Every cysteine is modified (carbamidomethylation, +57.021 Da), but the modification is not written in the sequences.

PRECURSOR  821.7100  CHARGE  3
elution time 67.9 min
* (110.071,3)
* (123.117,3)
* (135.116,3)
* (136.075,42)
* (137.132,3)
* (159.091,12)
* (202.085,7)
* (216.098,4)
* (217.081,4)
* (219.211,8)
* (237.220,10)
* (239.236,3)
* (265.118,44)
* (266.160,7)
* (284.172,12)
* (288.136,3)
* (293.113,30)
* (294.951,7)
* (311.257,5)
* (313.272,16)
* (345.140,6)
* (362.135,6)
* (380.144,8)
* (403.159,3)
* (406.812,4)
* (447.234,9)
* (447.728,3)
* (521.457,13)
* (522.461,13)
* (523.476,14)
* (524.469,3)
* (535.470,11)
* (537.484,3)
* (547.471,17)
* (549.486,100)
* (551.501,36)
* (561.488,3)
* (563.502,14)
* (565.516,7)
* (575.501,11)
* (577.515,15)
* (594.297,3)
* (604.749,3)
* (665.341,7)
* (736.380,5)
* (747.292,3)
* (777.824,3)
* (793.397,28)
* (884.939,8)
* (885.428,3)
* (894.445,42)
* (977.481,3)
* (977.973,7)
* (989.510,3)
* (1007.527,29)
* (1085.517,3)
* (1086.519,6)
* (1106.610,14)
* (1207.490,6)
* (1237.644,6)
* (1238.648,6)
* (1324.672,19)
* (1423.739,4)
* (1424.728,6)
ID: YESEWTN(deam)EVSMVLTGAAFYHK [90%]; else YESEWTNEVSMVLTGAAFYHK via the M+1 peak [5%]
The 1 Da shift has two readings: isotope or deamidation.
Monoisotopic mass: 2462.1100 Da
Mass error: -0.8 ppm
Intensity explained: 50%
Organism: Homo sapiens
Stretches of unproven order: Y1-E2, T6-E8, H20-K21
Peaks accounted for under the best match: 110.071 is H immonium, 136.075 is Y immonium, 159.091 is W immonium, 217.081 is int ES, 265.118 is a2, 266.160 is y2-H2O, 284.172 is y2, 288.136 is int WT, 293.113 is b2, 362.135 is b3-H2O, 380.144 is b3, 403.159 is int SEW, 447.234 is y3, 447.728 is y8^2, 594.297 is y4, 665.341 is y5, 736.380 is y6, 793.397 is y7, 884.939 is y16^2, 894.445 is y8, 977.973 is y17^2, 989.510 is y9-H2O, 1007.527 is y9, 1106.610 is y10, 1237.644 is y11, 1238.648 is y11+i, 1324.672 is y12, 1423.739 is y13

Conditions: Species sampled: Homo sapiens. The protein sample was treated with trypsin for digestion. The data were collected using HCD fragmentation.